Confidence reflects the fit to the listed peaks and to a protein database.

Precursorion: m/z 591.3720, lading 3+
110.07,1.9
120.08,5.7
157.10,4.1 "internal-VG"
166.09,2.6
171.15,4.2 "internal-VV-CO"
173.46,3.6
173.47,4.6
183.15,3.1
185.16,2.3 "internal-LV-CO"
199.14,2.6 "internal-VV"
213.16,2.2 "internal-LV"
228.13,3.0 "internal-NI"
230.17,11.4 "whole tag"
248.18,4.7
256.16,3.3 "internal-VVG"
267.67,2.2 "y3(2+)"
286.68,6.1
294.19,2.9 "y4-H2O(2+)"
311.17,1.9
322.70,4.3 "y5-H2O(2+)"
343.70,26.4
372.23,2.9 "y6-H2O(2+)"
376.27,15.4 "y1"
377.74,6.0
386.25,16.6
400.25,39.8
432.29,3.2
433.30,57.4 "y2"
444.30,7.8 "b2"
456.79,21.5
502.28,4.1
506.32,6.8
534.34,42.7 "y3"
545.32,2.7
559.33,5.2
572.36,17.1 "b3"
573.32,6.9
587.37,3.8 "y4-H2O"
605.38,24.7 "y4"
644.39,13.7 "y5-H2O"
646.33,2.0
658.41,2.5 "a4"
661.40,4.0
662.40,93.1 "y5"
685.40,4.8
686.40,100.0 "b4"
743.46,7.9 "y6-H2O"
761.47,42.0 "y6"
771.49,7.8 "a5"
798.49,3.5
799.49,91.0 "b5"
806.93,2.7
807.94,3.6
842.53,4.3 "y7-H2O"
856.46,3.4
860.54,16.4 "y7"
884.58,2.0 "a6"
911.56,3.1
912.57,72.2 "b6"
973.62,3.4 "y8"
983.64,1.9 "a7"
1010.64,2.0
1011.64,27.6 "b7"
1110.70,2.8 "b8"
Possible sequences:
#1 [TMT6plex]-TLQNILVVGATGK[TMT6plex]: high, 99%
Elemental formula: C74[13C]8H144N18[15N]2O22
Theoretical neutral mass: 1771.0973 Da
Matched intensity: 78%
Bonds covered: 11 of 12
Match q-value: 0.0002
Observed mass: 1771.094 Da
Order not fixed by the main ion series: T1-L2

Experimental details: The sample analysed here came from Thermochaetoides thermophila. The sample: strain: CGMCC 3.17990; material: mycelium; medium: CCM medium; time: 3 days growth; temperature: 30, 50 and 55 °C mixed in one TMT set; fraction: 14. The protein sample was treated with trypsin for digestion. Fragmentation was carried out by HCD, with Q Exactive Plus as the instrument.